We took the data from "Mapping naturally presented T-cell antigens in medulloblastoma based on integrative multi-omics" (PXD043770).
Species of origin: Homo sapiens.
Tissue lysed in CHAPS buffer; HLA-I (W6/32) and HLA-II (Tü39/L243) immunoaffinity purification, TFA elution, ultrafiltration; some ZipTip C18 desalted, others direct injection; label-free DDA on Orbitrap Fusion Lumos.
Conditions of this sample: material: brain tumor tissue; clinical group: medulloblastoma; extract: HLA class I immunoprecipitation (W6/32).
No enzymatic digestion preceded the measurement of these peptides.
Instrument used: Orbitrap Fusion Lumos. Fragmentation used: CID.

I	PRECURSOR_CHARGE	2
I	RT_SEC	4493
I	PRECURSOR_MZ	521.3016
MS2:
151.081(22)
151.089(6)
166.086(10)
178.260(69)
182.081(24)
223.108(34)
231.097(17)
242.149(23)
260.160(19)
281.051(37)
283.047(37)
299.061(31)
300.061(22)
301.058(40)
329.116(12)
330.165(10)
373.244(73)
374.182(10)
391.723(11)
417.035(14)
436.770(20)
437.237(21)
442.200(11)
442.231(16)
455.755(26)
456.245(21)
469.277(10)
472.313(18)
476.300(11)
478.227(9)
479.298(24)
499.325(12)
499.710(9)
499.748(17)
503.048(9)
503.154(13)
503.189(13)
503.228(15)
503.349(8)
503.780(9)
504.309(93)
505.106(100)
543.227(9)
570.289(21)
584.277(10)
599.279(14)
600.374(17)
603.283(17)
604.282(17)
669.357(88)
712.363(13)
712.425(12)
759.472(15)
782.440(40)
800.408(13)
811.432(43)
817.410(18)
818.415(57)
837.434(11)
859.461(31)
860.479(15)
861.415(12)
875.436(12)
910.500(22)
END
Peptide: LDGGLNVIQL
Probability: 50%
Other candidates: AELQQVLQL, 35%
Different peptides fit this precursor.
Measured neutral mass: 1040.589 Da
Fragment ions (first sequence): 242.15 y2-H2O+ | 260.16 y2+ | 373.24 y3+ | 456.25 b5+ | 472.31 y4+ | 570.29 b6+ | 669.36 b7+ | 782.44 b8+ | 910.50 b9+
Another precursor seems to contribute: NEVIM(ox)TIGF, charge 2, m/z 520.26; its peaks: 166.09 y1+ | 223.11 y2+ | 437.24 y4+ | 584.28 y5+ | 603.28 b5+ | 817.41 b7+